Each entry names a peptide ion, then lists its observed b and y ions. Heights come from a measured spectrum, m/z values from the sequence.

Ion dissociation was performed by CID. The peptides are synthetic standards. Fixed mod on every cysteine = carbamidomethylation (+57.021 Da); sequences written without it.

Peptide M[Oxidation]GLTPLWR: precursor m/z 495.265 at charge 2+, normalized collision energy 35
175.119, 6 [y1]
205.064, 17 [b2]
286.171, 2 [y4(2+)]
318.148, 45 [b3]
361.198, 5 [y2]
393.237, 3 [y6(2+)]
419.196, 33 [b4]
421.748, 3 [y7(2+)]
474.282, 11 [y3]
516.249, 2 [b5]
571.335, 67 [y4]
629.333, 5 [b6]
672.383, 100 [y5]
785.467, 10 [y6]
815.412, 5 [b7]
842.488, 5 [y7]

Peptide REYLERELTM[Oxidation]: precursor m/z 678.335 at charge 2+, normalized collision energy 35
267.101, 8 [y2]
286.151, 8 [b2]
333.168, 1 [y5(2+)]
346.174, 1 [b5(2+)]
380.185, 1 [y3]
424.225, 9 [b6(2+)]
449.214, 4 [b3]
454.231, 2 [y7(2+)]
488.746, 29 [b7(2+)]
509.228, 3 [y4]
535.763, 1 [y8(2+)]
545.288, 21 [b8(2+)]
562.298, 9 [b4]
595.812, 100 [b9(2+)]
600.284, 5 [y9(2+)]
665.329, 16 [y5]
691.341, 31 [b5]
794.371, 3 [y6]
847.442, 5 [b6]
907.455, 2 [y7]
976.485, 2 [b7]
1070.519, 12 [y8]
1089.569, 1 [b8]
1190.616, 5 [b9]
1199.561, 5 [y9]

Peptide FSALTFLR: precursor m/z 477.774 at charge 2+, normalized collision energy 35
175.119, 3 [y1]
235.108, 33 [b2]
288.203, 35 [y2]
306.145, 16 [b3]
325.205, 1 [y5(2+)]
360.724, 2 [y6(2+)]
419.229, 29 [b4]
435.271, 35 [y3]
520.277, 9 [b5]
536.319, 98 [y4]
649.403, 50 [y5]
667.345, 2 [b6]
720.440, 100 [y6]
780.429, 3 [b7]
807.472, 16 [y7]

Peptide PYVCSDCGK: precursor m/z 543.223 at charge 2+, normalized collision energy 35
204.134, 79 [y2]
240.100, 7 [y4(2+)]
261.123, 48 [b2]
283.616, 5 [y5(2+)]
360.192, 17 [b3]
364.165, 24 [y3]
413.165, 5 [y7(2+)]
479.192, 20 [y4]
494.697, 100 [y8(2+)]
566.224, 16 [y5]
607.254, 4 [b5]
722.281, 14 [b6]
726.255, 61 [y6]
825.323, 88 [y7]
882.312, 5 [b7]
939.333, 35 [b8]
988.386, 32 [y8]

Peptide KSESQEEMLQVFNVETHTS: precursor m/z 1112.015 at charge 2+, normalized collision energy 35
344.156, 6 [y3]
345.177, 3 [b3]
432.209, 1 [b4]
445.204, 9 [y4]
517.251, 1 [y9(2+)]
560.267, 3 [b5]
574.247, 17 [y5]
581.280, 3 [y10(2+)]
645.306, 2 [b11(2+)]
673.315, 14 [y6]
689.310, 14 [b6]
703.343, 1 [y12(2+)]
775.861, 4 [b13(2+)]
787.358, 33 [y7]
818.353, 19 [b7]
825.396, 4 [b14(2+)]
832.385, 3 [y14(2+)]
889.917, 4 [b15(2+)]
896.415, 10 [y15(2+)]
934.427, 85 [y8]
940.441, 2 [b16(2+)]
949.393, 27 [b8]
1004.452, 3 [y17(2+)]
1008.970, 28 [b17(2+)]
1033.495, 59 [y9]
1047.968, 10 [y18(2+)]
1059.494, 100 [b18(2+)]
1062.477, 63 [b9]
1161.553, 37 [y10]
1190.536, 49 [b10]
1274.638, 38 [y11]
1289.604, 83 [b11]
1405.678, 25 [y12]
1436.673, 46 [b12]
1534.721, 18 [y13]
1550.716, 16 [b13]
1649.784, 42 [b14]
1663.763, 12 [y14]
1778.827, 31 [b15]
1791.822, 1 [y15]
1878.854, 7 [y16]
1879.874, 23 [b16]